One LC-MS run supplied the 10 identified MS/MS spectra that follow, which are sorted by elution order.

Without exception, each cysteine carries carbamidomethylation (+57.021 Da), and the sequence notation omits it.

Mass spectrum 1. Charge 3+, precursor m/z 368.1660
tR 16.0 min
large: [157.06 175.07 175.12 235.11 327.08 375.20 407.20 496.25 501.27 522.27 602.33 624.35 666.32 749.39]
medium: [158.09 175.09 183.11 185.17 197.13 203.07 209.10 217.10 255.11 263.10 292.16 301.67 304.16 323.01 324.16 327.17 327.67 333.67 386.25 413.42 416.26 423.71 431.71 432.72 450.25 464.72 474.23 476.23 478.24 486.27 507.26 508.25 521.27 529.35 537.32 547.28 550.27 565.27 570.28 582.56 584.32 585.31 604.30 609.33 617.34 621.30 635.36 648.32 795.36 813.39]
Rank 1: SSDFTDRM[+15.9949]K (0.99)
Modified residues: oxidation on M8 | Formula: C44H71N13O18S | Mass error: +0.1 ppm | Backbone bonds with an ion: 5 of 8
Identified fragments: 450.25 (y3), 565.27 (y4), 666.32 (y5), 333.67 (y5^2), 813.39 (y6), 407.20 (y6^2), 464.72 (y7^2), 175.07 (b2), 386.25 (y3-64), 602.33 (y5-64), 648.32 (y5-18), 301.67 (y5-64^2), 749.39 (y6-64), 375.20 (y6-64^2), 432.72 (y7-64^2), 157.06 (b2-18)

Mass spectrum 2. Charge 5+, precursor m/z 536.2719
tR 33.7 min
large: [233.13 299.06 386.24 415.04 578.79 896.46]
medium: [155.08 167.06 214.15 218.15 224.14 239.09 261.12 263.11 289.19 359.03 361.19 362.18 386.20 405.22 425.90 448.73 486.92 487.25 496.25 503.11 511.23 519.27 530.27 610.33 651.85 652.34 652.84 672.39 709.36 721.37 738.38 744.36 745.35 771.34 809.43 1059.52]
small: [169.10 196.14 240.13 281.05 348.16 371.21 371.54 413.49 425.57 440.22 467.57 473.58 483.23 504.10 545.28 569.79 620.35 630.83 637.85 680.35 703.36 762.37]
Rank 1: QIHM[+15.9949]VHKPGLYNSPYSAQSHPAAK (0.90)
Modified residues: oxidation on M4 | Formula: C119H181N35O34S | Mass error: +0.0 ppm | Backbone bonds with an ion: 11 of 23
Identified fragments: 218.15 (y2), 289.19 (y3), 386.24 (y4), 610.33 (y6), 738.38 (y7), 809.43 (y8), 405.22 (y8^2), 896.46 (y9), 448.73 (y9^2), 1059.52 (y10), 530.27 (y10^2), 578.79 (y11^2), 386.20 (y11^3), 545.28 (y15^3), 762.37 (b6), 721.37 (y7-17), 440.22 (y9-17^2), 569.79 (y11-18^2), 224.14 (b2-18), 362.18 (b3-17), 744.36 (b6-18), 651.85 (b11-18^2), 652.34 (b11-17^2), 709.36 (b12-17^2), 214.15 (a2), 155.08 (PG internal), 169.10 (PA internal), 233.13 (PY-28 internal), 240.13 (PAA internal), 261.12 (PY internal), 348.16 (SPY internal), 652.84 (b11-17^2 iso1)

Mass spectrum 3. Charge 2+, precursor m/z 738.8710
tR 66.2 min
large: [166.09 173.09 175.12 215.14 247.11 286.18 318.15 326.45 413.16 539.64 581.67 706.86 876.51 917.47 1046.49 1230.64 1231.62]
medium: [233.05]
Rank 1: VM[+15.9949]ALEDIQTGEVR (0.90)
Modified residues: oxidation on M2 | Formula: C61H105N17O23S | Mass error: -1.0 ppm | Backbone bonds with an ion: 5 of 12
Identified fragments: 175.12 (y1), 917.47 (y8), 1046.49 (y9), 1230.64 (y11), 247.11 (b2), 318.15 (b3)

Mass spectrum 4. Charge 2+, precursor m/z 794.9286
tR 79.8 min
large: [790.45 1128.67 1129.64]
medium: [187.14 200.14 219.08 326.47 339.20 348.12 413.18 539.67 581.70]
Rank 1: AM[+15.9949]EIPLQPPPPVQR (0.90)
Modified residues: oxidation on M2 | Formula: C71H117N19O20S | Mass error: -1.0 ppm | Backbone bonds with an ion: 4 of 13
Identified fragments: 790.45 (y7), 1128.67 (y10), 219.08 (b2), 348.12 (b3), 339.20 (PLQ internal)

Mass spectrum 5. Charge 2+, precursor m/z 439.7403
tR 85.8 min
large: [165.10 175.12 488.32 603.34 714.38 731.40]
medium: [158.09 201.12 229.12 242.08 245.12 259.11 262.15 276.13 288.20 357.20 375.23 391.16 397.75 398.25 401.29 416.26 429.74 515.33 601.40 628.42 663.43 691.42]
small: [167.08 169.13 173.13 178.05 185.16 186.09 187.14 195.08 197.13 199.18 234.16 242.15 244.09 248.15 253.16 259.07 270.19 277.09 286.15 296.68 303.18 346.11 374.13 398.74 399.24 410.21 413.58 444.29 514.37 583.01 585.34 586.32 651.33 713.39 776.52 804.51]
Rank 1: FQDLLSR (0.99)
Modified residues: none | Formula: C39H63N11O12 | Mass error: +0.3 ppm | Backbone bonds with an ion: 6 of 6
Identified fragments: 175.12 (y1), 262.15 (y2), 375.23 (y3), 488.32 (y4), 603.34 (y5), 731.40 (y6), 276.13 (b2), 391.16 (b3), 158.09 (y1-17), 245.12 (y2-17), 585.34 (y5-18), 586.32 (y5-17), 713.39 (y6-18), 714.38 (y6-17), 357.20 (y6-18^2), 259.11 (b2-17), 374.13 (b3-17), 173.13 (LS-28 internal), 201.12 (LS internal), 229.12 (DL internal), 244.09 (QD internal)
Probably co-isolated: LRQPPVIVLQR (3+), giving 270.19 (b2), 303.18 (y2), 398.25 (b3), 416.26 (y3), 515.33 (y4), 628.42 (y5), 691.42 (b6), 804.51 (b7)

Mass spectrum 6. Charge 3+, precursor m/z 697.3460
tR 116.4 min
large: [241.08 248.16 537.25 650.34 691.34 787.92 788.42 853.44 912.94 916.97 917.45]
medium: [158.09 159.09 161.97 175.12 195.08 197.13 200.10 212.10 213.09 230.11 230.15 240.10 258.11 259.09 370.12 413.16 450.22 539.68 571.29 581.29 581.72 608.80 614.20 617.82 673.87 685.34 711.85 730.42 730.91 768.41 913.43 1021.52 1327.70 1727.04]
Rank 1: QEEEDLLRVEAQLSSDTK (0.90)
Modified residues: none | Formula: C86H144N24O36 | Mass error: -0.6 ppm | Backbone bonds with an ion: 8 of 17
Identified fragments: 248.16 (y2), 450.22 (y4), 537.25 (y5), 650.34 (y6), 673.87 (y12^2), 730.42 (y13^2), 787.92 (y14^2), 916.97 (y16^2), 258.11 (b2), 230.15 (y2-18), 240.10 (b2-18), 241.08 (b2-17), 370.12 (b3-17), 614.20 (b5-17), 711.85 (b12-18^2), 912.94 (b16-18^2), 913.43 (b16-17^2), 230.11 (a2), 691.34 (precursor-18^3), 200.10 (AQ internal), 259.09 (EE internal), 788.42 (y14^2 iso1)

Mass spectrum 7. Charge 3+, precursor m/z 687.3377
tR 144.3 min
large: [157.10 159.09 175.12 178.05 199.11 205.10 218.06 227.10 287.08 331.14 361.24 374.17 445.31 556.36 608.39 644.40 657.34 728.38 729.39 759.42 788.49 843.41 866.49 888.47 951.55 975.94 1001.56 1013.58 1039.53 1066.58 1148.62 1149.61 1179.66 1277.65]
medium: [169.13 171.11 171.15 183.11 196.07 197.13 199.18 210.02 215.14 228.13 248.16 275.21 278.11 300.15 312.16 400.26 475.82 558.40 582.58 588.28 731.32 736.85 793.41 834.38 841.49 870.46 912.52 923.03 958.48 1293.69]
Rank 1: GSCGLEYNLDYTELGLKK (0.99)
Modified residues: only the fixed ones | Formula: C90H142N22O31S | Mass error: -0.9 ppm | Backbone bonds with an ion: 10 of 17
Identified fragments: 275.21 (y2), 445.31 (y4), 558.40 (y5), 788.49 (y7), 951.55 (y8), 1066.58 (y9), 1179.66 (y10), 1293.69 (y11), 793.41 (y13^2), 958.48 (y16^2), 287.08 (b3-18)
Probably co-isolated: PEFLEDPSVLTK (2+), giving 227.10 (b2), 248.16 (y2), 361.24 (y3), 374.17 (b3), 644.40 (y6), 759.42 (y7), 888.47 (y8), 1001.56 (y9), 1148.62 (y10)

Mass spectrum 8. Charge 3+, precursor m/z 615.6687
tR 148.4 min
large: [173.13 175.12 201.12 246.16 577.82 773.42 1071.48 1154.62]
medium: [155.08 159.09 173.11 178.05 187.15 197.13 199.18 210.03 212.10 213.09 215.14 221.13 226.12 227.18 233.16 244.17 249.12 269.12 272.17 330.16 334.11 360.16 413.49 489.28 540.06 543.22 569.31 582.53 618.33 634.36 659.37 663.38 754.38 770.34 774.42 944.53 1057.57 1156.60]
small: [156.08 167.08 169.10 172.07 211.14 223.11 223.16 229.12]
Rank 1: SLETFLPNGINGIKDAR (0.99)
Modified residues: none | Formula: C81H133N23O26 | Mass error: +2.7 ppm | Backbone bonds with an ion: 10 of 16
Identified fragments: 175.12 (y1), 246.16 (y2), 489.28 (y4), 659.37 (y6), 773.42 (y7), 1057.57 (y10), 1154.62 (y11), 577.82 (y11^2), 634.36 (y12^2), 201.12 (b2), 330.16 (b3), 173.13 (a2), 172.07 (NG internal), 211.14 (LP internal), 212.10 (PN internal), 221.13 (TF-28 internal), 249.12 (TF internal), 269.12 (PNG internal)

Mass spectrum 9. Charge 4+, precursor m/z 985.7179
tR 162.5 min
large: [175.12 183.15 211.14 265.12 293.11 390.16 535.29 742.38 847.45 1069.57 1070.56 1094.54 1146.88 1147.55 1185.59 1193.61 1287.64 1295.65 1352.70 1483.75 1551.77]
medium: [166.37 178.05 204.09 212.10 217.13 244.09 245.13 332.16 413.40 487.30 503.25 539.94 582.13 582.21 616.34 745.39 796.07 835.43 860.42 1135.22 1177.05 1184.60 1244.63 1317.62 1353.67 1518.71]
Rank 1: YEPIPFSASMNESTPTGITDHIAQGPEPNLEESPKR (0.90)
Modified residues: none | Formula: C171H263N45O60S | Mass error: -5.3 ppm | Backbone bonds with an ion: 14 of 35
Identified fragments: 175.12 (y1), 487.30 (y4), 616.34 (y5), 745.39 (y6), 1069.57 (y9), 535.29 (y9^2), 1295.65 (y11), 1352.70 (y12), 1551.77 (y14), 1094.54 (y20^2), 1193.61 (y22^2), 796.07 (y22^3), 1287.64 (y24^2), 293.11 (b2), 390.16 (b3), 503.25 (b4), 1184.60 (y22-18^2), 265.12 (a2), 183.15 (PI-28 internal), 211.14 (PI internal), 212.10 (PN internal), 217.13 (PF-28 internal), 244.09 (NE internal), 245.13 (PF internal), 332.16 (PFS internal)

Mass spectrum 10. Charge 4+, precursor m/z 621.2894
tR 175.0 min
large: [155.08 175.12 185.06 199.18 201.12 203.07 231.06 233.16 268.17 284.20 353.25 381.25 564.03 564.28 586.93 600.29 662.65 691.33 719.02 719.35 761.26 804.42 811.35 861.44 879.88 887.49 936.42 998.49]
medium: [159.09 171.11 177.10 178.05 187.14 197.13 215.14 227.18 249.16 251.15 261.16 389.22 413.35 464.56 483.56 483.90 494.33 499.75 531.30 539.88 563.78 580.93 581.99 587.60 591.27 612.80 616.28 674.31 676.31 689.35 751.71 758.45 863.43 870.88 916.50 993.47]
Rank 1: DDPGILIHSCNFDHGLCGWIR (0.99)
Modified residues: only the fixed ones | Formula: C108H160N32O32S2 | Mass error: -1.3 ppm | Backbone bonds with an ion: 11 of 20
Identified fragments: 175.12 (y1), 531.30 (y4), 691.33 (y5), 804.42 (y6), 998.49 (y8), 499.75 (y8^2), 879.88 (y14^2), 586.93 (y14^3), 936.42 (y15^2), 719.02 (y18^3), 563.78 (y19^4), 231.06 (b2), 861.44 (b8), 811.35 (b14^2), 674.31 (y5-17), 870.88 (y14-18^2), 676.31 (b12-18^2), 203.07 (a2), 155.08 (PG internal), 171.11 (GI internal), 199.18 (IL-28 internal), 227.18 (IL internal), 251.15 (IH internal), 268.17 (PGI internal), 284.20 (GIL internal), 381.25 (PGIL internal), 494.33 (PGILI internal), 159.09 (Imm-W), 719.35 (y18^3 iso1)

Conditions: The origin of the sample is Mus musculus. The study asks how the kinase inhibitor dasatinib injures kidney podocytes and causes glomerular toxicity. Differentiated, conditionally immortalized mouse podocytes were treated for 1 h with 2 µM dasatinib or DMSO vehicle (3 replicates each). Tyrosine-phosphorylated proteins were enriched and quantified by label-free spectral counting. The peptides come from proteins digested with trypsin. MS used: Q Exactive.